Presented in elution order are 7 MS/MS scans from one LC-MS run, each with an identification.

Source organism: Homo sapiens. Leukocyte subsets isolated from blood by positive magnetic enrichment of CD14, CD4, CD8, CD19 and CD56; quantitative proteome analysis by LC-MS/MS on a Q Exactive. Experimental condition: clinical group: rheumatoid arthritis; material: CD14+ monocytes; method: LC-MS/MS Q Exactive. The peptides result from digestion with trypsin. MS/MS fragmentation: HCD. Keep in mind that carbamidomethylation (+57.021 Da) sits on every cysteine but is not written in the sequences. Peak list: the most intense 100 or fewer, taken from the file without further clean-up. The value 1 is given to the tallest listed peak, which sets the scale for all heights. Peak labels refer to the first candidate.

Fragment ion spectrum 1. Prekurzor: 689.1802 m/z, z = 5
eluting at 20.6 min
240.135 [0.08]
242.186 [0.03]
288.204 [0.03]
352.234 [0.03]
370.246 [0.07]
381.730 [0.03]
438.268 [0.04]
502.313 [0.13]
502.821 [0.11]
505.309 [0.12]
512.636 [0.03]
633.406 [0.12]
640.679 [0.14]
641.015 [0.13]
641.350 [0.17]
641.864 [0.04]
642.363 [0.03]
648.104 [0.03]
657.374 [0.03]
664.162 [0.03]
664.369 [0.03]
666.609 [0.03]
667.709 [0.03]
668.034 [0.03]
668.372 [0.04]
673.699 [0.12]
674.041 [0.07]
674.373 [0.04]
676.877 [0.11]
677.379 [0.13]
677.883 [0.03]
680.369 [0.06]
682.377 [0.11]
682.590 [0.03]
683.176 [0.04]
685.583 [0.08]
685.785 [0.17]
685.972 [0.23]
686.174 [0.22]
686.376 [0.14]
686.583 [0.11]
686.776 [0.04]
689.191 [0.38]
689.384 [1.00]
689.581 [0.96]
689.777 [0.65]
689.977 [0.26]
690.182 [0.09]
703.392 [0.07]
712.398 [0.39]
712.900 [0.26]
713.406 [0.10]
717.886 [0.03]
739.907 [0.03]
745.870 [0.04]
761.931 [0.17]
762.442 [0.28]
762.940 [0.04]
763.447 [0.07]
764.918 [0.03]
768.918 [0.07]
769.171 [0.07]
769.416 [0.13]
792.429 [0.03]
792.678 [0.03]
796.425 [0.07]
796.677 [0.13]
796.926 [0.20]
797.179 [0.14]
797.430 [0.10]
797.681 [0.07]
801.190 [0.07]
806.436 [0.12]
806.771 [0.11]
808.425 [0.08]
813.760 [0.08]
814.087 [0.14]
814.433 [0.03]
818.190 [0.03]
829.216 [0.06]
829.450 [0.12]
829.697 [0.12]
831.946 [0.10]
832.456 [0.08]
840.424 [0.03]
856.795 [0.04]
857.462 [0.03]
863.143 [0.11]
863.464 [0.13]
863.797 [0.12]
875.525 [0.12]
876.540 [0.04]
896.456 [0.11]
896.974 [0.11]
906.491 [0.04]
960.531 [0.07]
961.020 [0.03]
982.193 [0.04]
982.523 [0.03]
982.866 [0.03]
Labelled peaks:
y(4): 505.309
y(5) +K: 633.406
y(6) +E: 762.442
y(6)++: 381.730
y(7) +L: 875.525
y(7)++: 438.268
y(8)++ +K: 502.313
y(10)++ +YD: 641.350
y(11)++ +A: 676.877
y(12)++ +A: 712.398
y(13)++ +V: 761.931
y(20)+++: 806.436
y(22)+++ +GL: 863.143
y(25)+++ +DLE: 982.193
b(2) +KL: 242.186
b(3) +Q: 370.246
b(14)++: 831.946
b(15)++ +E: 896.456
b(16)++ +K: 960.531
b(16)+++: 640.679
b(17)+++ +V: 673.699
b(21)+++: 813.760
y(12)-H2O++: 703.392
b(3)-H2O: 352.234
p-H2O^5: 685.583
p-NH3^5: 685.785
b(16)+++ isotope: 641.015
y(11)++ isotope: 677.379
y(11)++ 2nd isotope: 677.883
y(12)++ isotope: 712.900
y(12)++ 2nd isotope: 713.406
y(6) isotope: 763.447
y(20)+++ isotope: 806.771
y(25)+++ isotope: 982.523
y(25)+++ 2nd isotope: 982.866
Leading candidate: KLQKDLEGLSQRHEEKVAAYDKLEKTKTR
Confidence: 0.99

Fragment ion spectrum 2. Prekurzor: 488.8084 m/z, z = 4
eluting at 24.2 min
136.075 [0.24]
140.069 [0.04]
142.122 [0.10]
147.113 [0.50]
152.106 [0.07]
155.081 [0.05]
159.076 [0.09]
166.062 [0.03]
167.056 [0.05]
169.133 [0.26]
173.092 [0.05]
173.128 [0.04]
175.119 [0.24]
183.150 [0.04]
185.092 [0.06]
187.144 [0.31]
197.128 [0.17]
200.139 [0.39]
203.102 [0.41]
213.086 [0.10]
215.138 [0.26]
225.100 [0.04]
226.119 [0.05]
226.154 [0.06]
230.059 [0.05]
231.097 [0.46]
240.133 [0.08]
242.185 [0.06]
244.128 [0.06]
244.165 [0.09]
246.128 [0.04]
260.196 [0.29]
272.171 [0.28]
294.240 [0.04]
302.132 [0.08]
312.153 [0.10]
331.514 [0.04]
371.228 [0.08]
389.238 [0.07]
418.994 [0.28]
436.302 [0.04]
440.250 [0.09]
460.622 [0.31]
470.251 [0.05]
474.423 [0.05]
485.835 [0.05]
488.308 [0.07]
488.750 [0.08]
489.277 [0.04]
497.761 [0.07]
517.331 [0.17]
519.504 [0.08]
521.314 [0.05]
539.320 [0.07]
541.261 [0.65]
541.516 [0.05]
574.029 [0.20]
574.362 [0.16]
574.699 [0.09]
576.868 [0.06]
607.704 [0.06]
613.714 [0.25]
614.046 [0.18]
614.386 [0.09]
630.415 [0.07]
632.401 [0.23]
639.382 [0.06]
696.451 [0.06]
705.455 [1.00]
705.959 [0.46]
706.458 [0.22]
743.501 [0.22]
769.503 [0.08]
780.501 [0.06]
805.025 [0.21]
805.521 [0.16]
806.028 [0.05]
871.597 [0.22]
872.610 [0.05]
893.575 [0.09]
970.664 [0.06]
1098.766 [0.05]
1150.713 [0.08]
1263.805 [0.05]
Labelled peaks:
y(1) +K: 147.113
y(2) +I: 260.196
y(3) +E: 389.238
y(4) +K: 517.331
y(5) +I: 630.415
y(6) +L: 743.501
y(7) +K: 871.597
y(7)++: 436.302
y(8) +V: 970.664
y(8)++: 485.835
y(9) +K: 1098.766
y(12)++ +PVD: 705.455
y(13)++ +K: 769.503
y(14)++ +A: 805.025
y(16)+++ +TE: 613.714
b(2) +LT: 215.138
y(2)-H2O: 242.185
y(3)-H2O: 371.228
y(12)-H2O++: 696.451
b(2)-H2O: 197.128
a(2): 187.144
int TEA: 302.132
int PVD: 312.153
int KPVD: 440.250
int PVDKV: 539.320
y(16)+++ isotope: 614.046
y(16)+++ 2nd isotope: 614.386
y(12)++ isotope: 705.959
y(12)++ 2nd isotope: 706.458
y(14)++ isotope: 805.521
y(14)++ 2nd isotope: 806.028
Leading candidate: LTEAKPVDKVKLIKEIK
Confidence: 0.99

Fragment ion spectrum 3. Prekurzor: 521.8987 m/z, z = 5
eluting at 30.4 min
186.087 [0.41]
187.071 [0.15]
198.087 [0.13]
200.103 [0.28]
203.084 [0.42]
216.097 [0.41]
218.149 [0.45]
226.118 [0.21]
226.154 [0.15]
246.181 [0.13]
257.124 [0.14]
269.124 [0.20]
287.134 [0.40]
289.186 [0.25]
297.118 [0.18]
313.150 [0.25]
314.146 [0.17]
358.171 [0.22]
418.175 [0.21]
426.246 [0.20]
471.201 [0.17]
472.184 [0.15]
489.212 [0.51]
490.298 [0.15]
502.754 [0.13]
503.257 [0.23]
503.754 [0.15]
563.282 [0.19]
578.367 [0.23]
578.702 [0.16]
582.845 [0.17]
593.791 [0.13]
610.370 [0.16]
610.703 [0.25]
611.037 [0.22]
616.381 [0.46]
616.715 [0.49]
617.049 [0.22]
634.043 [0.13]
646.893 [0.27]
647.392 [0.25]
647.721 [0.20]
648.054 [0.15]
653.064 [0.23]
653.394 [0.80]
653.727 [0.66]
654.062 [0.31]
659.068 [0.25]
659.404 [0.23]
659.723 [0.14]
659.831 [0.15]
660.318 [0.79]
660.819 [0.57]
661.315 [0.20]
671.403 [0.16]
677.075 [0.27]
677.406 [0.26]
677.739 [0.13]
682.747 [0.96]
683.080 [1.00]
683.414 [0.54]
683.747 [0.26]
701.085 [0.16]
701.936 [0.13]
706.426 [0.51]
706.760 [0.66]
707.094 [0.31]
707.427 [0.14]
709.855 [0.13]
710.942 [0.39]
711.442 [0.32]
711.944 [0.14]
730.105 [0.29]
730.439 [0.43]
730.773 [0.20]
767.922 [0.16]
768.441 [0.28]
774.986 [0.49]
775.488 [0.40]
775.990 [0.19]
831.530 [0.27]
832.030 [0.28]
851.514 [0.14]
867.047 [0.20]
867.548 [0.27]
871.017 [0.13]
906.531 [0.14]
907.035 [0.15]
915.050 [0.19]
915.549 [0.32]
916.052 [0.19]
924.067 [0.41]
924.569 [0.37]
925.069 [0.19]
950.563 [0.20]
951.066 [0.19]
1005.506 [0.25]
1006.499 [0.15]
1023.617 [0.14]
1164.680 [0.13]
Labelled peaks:
y(2) +AK: 218.149
y(3) +A: 289.186
y(4) +H: 426.246
y(10): 1164.680
y(10)++: 582.845
y(11)++ +K: 646.893
y(12)++ +K: 710.942
y(13)++ +K: 774.986
y(14)++ +I: 831.530
y(15)++ +A: 867.047
y(15)+++: 578.367
y(16)++ +N: 924.067
y(16)+++: 616.381
y(17)+++ +Q: 659.068
y(18)++ +A: 1023.617
y(18)+++: 682.747
y(19)+++ +A: 706.426
y(20)+++ +A: 730.105
b(2) +MA: 203.084
b(4) +TN: 418.175
b(5) +A: 489.212
y(12)-H2O++: 701.936
y(16)-NH3++: 915.549
b(5)-H2O: 471.201
b(5)-NH3: 472.184
int NA: 186.087
int TN-H2O: 198.087
int AQ: 200.103
int TN: 216.097
int NAA: 257.124
int ATN-H2O: 269.124
int ATN: 287.134
int AQN: 314.146
int ATNA: 358.171
y(15)+++ isotope: 578.702
y(16)+++ isotope: 616.715
y(16)+++ 2nd isotope: 617.049
y(11)++ isotope: 647.392
y(17)+++ isotope: 659.404
y(18)+++ isotope: 683.080
y(18)+++ 2nd isotope: 683.414
y(18)+++ 3rd isotope: 683.747
y(19)+++ isotope: 706.760
y(19)+++ 2nd isotope: 707.094
y(19)+++ 3rd isotope: 707.427
y(12)++ isotope: 711.442
y(12)++ 2nd isotope: 711.944
y(20)+++ isotope: 730.439
y(20)+++ 2nd isotope: 730.773
y(13)++ isotope: 775.488
y(13)++ 2nd isotope: 775.990
y(14)++ isotope: 832.030
y(15)++ isotope: 867.548
y(16)-NH3++ isotope: 916.052
y(16)++ isotope: 924.569
y(16)++ 2nd isotope: 925.069
Leading candidate: MATNAAAQNAIKKKLVQRLEHAAK
Confidence: 0.99

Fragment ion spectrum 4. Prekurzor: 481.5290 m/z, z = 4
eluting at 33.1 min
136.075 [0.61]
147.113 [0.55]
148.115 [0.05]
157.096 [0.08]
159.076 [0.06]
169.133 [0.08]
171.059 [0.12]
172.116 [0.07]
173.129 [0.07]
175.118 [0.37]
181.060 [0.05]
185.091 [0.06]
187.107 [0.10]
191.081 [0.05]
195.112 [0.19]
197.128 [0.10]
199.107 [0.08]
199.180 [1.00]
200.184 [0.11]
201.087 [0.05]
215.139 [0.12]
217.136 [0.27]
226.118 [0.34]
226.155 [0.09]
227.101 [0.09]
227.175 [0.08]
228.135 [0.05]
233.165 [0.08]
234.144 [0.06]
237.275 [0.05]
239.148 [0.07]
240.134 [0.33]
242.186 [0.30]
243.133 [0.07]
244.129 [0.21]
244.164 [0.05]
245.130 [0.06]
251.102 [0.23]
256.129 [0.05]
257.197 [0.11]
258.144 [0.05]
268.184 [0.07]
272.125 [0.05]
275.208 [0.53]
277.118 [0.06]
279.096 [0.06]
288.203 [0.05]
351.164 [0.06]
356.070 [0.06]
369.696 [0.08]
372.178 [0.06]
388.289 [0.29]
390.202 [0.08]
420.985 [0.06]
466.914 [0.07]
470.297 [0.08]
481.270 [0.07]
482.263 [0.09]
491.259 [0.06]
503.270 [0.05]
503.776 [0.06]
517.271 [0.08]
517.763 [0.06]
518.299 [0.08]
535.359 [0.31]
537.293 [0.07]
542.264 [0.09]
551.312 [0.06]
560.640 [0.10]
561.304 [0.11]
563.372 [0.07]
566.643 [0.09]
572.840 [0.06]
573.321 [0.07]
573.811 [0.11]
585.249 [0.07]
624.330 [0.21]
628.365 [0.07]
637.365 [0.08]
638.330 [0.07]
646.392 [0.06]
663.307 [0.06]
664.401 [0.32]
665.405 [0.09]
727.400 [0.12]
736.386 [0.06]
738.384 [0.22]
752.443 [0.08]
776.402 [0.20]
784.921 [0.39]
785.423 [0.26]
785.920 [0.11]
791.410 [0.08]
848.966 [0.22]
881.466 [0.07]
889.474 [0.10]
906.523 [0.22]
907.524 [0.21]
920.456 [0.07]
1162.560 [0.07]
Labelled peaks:
y(1) +K: 147.113
y(2) +K: 275.208
y(3) +L: 388.289
y(4) +F: 535.359
y(4)++: 268.184
y(5) +E: 664.401
y(7) +EI: 906.523
y(11)++: 727.400
y(12)++ +D: 784.921
y(13)++ +K: 848.966
b(2) +LI: 227.175
b(4) +KD: 470.297
b(7) +YQQ: 889.474
b(9)++ +KE: 573.811
y(2)-H2O: 257.197
y(5)-H2O: 646.392
y(9)-H2O++: 572.840
y(10)-NH3++: 637.365
y(12)-NH3++: 776.402
b(3)-H2O++: 169.133
a(2): 199.180
int EI-CO: 215.139
int KE-H2O: 240.134
int IK: 242.186
int EI: 243.133
int KD: 244.129
int DY-CO: 251.102
int KE: 258.144
int EF: 277.118
int DY: 279.096
int EIE: 372.178
int IEF: 390.202
int EFLK: 518.299
immonium Y: 136.075
y(1) isotope: 148.115
a(2) isotope: 200.184
int KD isotope: 245.130
y(5) isotope: 665.405
y(12)++ isotope: 785.423
y(12)++ 2nd isotope: 785.920
y(7) isotope: 907.524
Leading candidate: LIKDYQQKEIEFLKK
Confidence: 0.99

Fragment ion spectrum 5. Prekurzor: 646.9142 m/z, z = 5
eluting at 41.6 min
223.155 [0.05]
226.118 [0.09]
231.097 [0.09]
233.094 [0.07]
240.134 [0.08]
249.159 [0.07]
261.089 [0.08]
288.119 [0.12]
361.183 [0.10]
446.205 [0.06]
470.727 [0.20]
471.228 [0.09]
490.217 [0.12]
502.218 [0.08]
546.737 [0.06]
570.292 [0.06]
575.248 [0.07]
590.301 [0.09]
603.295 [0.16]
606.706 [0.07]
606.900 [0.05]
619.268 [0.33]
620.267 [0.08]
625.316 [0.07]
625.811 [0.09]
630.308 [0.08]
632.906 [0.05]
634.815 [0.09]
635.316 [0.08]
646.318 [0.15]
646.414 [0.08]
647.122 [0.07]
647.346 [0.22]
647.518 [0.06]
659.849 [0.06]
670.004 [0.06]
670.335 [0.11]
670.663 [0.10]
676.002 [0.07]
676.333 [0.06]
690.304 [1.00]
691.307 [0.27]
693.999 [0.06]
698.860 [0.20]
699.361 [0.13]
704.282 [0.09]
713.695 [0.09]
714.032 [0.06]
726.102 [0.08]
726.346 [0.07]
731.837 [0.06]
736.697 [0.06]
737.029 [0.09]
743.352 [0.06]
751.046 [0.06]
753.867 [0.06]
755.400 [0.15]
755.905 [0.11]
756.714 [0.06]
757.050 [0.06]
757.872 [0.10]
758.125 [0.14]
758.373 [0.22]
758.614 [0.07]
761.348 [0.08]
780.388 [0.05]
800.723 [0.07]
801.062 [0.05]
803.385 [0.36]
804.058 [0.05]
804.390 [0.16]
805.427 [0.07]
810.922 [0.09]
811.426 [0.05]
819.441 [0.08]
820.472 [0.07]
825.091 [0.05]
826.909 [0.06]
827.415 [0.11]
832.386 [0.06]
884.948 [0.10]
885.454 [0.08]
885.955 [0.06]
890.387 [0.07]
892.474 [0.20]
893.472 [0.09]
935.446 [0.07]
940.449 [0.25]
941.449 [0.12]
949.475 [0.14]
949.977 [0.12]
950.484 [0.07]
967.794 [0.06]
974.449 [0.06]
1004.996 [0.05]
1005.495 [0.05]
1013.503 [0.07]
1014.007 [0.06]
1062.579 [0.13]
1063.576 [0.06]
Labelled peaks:
y(3) +ADR: 361.183
y(4) +E: 490.217
y(5) +E: 619.268
y(6) +A: 690.304
y(7) +I: 803.385
y(8) +H: 940.449
y(8)++: 470.727
y(10)++ +AK: 570.292
y(11)++ +E: 634.815
y(12)++ +K: 698.860
y(13)++ +L: 755.400
y(14)++ +Q: 819.441
y(15)++ +M: 884.948
y(15)+++: 590.301
y(16)++ +E: 949.475
y(17)++ +Q: 1013.503
y(17)+++: 676.002
y(18)+++ +I: 713.695
y(19)+++ +E: 756.714
b(4): 446.205
b(5) +E: 575.248
b(6) +E: 704.282
b(7) +K: 832.386
b(9)++ +ME: 546.737
b(12)++ +IQE: 731.837
y(11)-H2O++: 625.811
y(14)-NH3++: 810.922
a(7): 804.390
int ME-CO: 233.094
int ME: 261.089
y(8)++ isotope: 471.228
y(5) isotope: 620.267
y(11)++ isotope: 635.316
y(17)+++ isotope: 676.333
y(6) isotope: 691.307
y(12)++ isotope: 699.361
y(18)+++ isotope: 714.032
y(13)++ isotope: 755.905
y(19)+++ isotope: 757.050
y(14)-NH3++ isotope: 811.426
y(15)++ isotope: 885.454
y(15)++ 2nd isotope: 885.955
y(8) isotope: 941.449
y(16)++ isotope: 949.977
y(16)++ 2nd isotope: 950.484
y(17)++ isotope: 1014.007
Leading candidate: AMKDEEKMEIQEMQLKEAKHIAEEADR
Confidence: 0.99

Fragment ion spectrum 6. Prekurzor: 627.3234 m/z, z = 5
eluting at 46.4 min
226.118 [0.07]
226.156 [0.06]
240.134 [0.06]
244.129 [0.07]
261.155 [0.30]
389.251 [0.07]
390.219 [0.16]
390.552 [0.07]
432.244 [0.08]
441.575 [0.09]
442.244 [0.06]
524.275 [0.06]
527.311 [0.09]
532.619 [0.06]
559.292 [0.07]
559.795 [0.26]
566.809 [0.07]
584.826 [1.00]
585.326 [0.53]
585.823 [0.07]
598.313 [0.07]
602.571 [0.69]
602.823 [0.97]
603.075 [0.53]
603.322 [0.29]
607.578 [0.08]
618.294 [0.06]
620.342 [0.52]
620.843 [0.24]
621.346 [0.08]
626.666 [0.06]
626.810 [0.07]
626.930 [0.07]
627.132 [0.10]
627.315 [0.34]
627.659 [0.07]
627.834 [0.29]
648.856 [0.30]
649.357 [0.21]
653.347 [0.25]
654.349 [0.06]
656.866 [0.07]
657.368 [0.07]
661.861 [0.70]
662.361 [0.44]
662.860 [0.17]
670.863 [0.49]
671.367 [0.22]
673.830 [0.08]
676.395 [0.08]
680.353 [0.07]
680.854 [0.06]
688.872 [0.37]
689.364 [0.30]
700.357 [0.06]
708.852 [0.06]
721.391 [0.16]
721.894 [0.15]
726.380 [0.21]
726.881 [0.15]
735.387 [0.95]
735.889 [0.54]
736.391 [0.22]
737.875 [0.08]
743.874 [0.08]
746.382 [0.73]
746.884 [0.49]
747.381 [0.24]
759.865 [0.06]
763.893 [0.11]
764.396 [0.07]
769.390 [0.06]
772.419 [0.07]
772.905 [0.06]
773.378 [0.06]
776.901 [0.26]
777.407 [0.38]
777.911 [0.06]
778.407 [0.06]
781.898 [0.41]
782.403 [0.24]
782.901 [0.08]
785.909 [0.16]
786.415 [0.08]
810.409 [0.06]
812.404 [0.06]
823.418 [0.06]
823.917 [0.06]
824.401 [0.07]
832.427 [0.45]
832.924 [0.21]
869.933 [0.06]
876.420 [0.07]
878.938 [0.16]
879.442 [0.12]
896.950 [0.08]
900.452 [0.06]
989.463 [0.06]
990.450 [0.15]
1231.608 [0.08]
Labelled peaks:
y(2) +NK: 261.155
y(3) +K: 389.251
y(6) +SSL: 676.395
y(11)++: 653.347
y(12)++ +A: 688.872
y(13)++ +D: 746.382
y(14)++ +A: 781.898
y(15)++ +T: 832.427
y(16)++ +E: 896.950
b(8)++: 527.311
b(9)++ +D: 584.826
b(9)+++: 390.219
b(10)++ +A: 620.342
b(11)++ +T: 670.863
b(12)++ +E: 735.387
b(13)++ +T: 785.909
b(13)+++: 524.275
b(15)++ +AD: 878.938
y(2)-NH3: 244.129
y(12)-NH3++: 680.353
y(13)-NH3++: 737.875
y(14)-H2O++: 772.905
y(14)-NH3++: 773.378
y(15)-H2O++: 823.418
b(11)-H2O++: 661.861
b(12)-H2O++: 726.380
b(13)-H2O++: 776.901
b(13)-NH3++: 777.407
b(15)-H2O++: 869.933
b(9)+++ isotope: 390.552
b(9)++ isotope: 585.326
b(9)++ 2nd isotope: 585.823
b(10)++ isotope: 620.843
b(10)++ 2nd isotope: 621.346
b(11)-H2O++ isotope: 662.361
b(11)-H2O++ 2nd isotope: 662.860
b(11)++ isotope: 671.367
y(12)-NH3++ isotope: 680.854
b(12)-H2O++ isotope: 726.881
b(12)++ isotope: 735.889
b(12)++ 2nd isotope: 736.391
y(13)++ isotope: 746.884
y(13)++ 2nd isotope: 747.381
b(13)-NH3++ isotope: 777.911
b(13)-NH3++ 2nd isotope: 778.407
y(14)++ isotope: 782.403
y(14)++ 2nd isotope: 782.901
b(13)++ isotope: 786.415
y(15)-H2O++ isotope: 823.917
y(15)++ isotope: 832.924
b(15)++ isotope: 879.442
Leading candidate: RKLQRELEDATETADAMNREVSSLKNK
Confidence: 0.99

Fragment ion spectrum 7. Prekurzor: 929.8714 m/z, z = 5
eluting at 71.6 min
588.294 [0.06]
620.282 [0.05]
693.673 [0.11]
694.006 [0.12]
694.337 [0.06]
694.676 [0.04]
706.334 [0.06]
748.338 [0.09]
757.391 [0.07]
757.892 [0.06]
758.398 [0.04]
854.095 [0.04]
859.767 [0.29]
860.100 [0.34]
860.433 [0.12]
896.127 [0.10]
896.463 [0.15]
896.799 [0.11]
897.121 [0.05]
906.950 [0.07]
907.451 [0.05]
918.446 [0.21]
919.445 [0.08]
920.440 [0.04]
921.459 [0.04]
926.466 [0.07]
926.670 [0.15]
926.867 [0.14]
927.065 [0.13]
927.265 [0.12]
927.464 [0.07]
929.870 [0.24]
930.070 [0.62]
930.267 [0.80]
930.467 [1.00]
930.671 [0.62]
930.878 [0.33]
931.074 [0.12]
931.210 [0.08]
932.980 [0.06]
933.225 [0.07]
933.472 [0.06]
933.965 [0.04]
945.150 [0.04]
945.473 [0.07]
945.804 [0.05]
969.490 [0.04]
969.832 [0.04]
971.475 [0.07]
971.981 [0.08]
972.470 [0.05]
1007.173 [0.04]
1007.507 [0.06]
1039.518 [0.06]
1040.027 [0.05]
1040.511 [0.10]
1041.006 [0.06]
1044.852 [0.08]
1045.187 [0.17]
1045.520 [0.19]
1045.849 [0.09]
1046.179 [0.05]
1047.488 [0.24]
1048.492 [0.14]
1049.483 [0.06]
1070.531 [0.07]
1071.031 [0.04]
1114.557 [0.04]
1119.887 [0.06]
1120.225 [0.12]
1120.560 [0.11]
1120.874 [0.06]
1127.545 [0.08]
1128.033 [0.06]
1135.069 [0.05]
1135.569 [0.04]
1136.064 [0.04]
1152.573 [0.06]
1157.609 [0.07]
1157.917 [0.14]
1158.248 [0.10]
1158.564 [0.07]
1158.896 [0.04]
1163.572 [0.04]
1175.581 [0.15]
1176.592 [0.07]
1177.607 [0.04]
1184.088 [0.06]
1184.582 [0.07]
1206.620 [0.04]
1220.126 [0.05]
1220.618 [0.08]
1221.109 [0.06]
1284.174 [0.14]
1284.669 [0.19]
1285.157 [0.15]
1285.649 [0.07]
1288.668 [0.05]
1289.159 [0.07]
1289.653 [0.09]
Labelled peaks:
y(5): 620.282
y(6) +Q: 748.338
y(8) +GL: 918.446
y(9) +E: 1047.488
y(10) +K: 1175.581
y(10)++: 588.294
y(11) +L: 1288.668
y(13)++ +PQ: 757.391
y(16)++ +ANN: 906.950
y(17)++ +E: 971.475
y(18)+++ +H: 693.673
b(18)++: 1070.531
b(19)++ +E: 1135.069
b(20)++ +G: 1163.572
b(21)++ +L: 1220.126
b(22)++ +K: 1284.174
b(24)+++ +HE: 945.150
b(27)+++ +ANN: 1044.852
b(29)+++ +PQ: 1119.887
y(10)-NH3: 1158.564
p-NH3^5: 926.466
p^5: 929.870
y(18)+++ isotope: 694.006
y(18)+++ 2nd isotope: 694.337
y(18)+++ 3rd isotope: 694.676
y(13)++ isotope: 757.892
y(13)++ 2nd isotope: 758.398
y(16)++ isotope: 907.451
y(8) isotope: 919.445
p-NH3^5 isotope: 926.670
p-NH3^5 2nd isotope: 926.867
p-NH3^5 3rd isotope: 927.065
p^5 isotope: 930.070
p^5 2nd isotope: 930.267
p^5 3rd isotope: 930.467
y(17)++ isotope: 971.981
b(27)+++ isotope: 1045.187
b(27)+++ 2nd isotope: 1045.520
b(27)+++ 3rd isotope: 1045.849
y(9) isotope: 1048.492
b(18)++ isotope: 1071.031
b(29)+++ isotope: 1120.225
b(29)+++ 2nd isotope: 1120.560
b(19)++ isotope: 1135.569
b(19)++ 2nd isotope: 1136.064
y(10) isotope: 1176.592
b(21)++ isotope: 1220.618
b(22)++ isotope: 1284.669
Leading candidate: AAALEFLNRFEEAKRTYEEGLKHEANNPQLKEGLQNMEAR
Confidence: 0.90